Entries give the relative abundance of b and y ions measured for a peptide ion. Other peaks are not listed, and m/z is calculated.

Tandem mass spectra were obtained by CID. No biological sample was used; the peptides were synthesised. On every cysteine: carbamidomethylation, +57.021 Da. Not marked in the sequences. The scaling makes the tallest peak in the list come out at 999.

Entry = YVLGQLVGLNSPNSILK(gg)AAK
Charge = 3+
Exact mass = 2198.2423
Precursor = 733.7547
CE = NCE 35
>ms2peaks
713.904; 999 <y13 2+>
763.438; 929 <y14 2+>
912.521; 829 <y17 2+>
819.981; 360 <y15 2+>
263.139; 290 <b2>
528.314; 180 <y9 2+>
674.387; 170 <b6>
685.394; 160 <y12 2+>
571.830; 140 <y10 2+>
773.456; 140 <b7>
1055.621; 130 <y9>
628.852; 120 <y11 2+>
644.409; 120 <y5>
884.010; 110 <y16 2+>
376.223; 100 <b3>
561.303; 90 <b5>
531.325; 70 <y4>
830.477; 60 <b8>
943.561; 60 <b9>
1018.597; 60 <y19 2+>
1142.653; 60 <y10>
757.493; 50 <y6>
844.525; 50 <y7>
1057.604; 50 <b10>
1144.636; 50 <b11>
1256.696; 50 <y11>
289.187; 40 <y3>
1426.801; 40 <y13>
433.245; 30 <b4>
958.568; 30 <y8>
1027.076; 20 <b19 2+>
//

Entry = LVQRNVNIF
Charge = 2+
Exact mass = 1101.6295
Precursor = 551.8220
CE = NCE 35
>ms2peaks
469.283; 999 <b8 2+>
412.741; 250 <b7 2+>
824.474; 250 <b7>
710.431; 150 <b6>
937.558; 90 <b8>
890.484; 80 <y7>
279.170; 70 <y2>
213.160; 30 <b2>
393.213; 30 <y3>
445.746; 30 <y7 2+>
497.319; 30 <b4>
166.086; 20 <y1>
341.218; 20 <b3>
611.362; 20 <b5>
762.426; 20 <y6>
495.280; 10 <y8 2+>
//

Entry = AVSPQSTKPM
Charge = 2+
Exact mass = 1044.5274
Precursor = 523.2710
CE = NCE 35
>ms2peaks
438.218; 999 <y8 2+>
394.702; 769 <y7 2+>
799.431; 410 <b8>
247.111; 390 <y2>
875.429; 330 <y8>
788.397; 290 <y7>
671.336; 120 <b7>
375.206; 110 <y3>
258.145; 100 <b3>
171.113; 80 <b2>
563.286; 80 <y5>
448.745; 60 <b9 2+>
483.256; 60 <b5>
476.254; 50 <y4>
487.752; 50 <y9 2+>
570.288; 50 <b6>
355.198; 30 <b4>
691.344; 20 <y6>
346.176; 10 <y6 2+>
400.219; 10 <b8 2+>
//